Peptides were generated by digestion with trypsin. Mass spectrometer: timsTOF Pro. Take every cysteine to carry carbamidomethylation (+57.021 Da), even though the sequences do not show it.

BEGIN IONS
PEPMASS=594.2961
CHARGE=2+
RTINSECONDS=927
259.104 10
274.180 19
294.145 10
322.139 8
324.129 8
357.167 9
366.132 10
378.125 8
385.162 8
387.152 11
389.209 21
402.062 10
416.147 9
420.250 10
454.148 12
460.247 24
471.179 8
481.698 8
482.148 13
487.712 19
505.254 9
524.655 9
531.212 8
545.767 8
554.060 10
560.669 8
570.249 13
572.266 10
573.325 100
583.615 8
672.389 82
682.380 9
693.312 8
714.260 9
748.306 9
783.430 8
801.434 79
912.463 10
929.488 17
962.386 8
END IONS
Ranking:
* SGNQEVLADVR | 99%
Monoisotopic mass: 1186.5942 Da
Share of listed intensity explained: 58%
Bond coverage: 7 of 10
Peaks accounted for:
ion	m/z
b3	259.104
y2	274.180
b4	387.152
y3	389.209
y4	460.247
y5	573.325
y6	672.389
y7-H2O	783.430
y7	801.434
y8-NH3	912.463
y8	929.488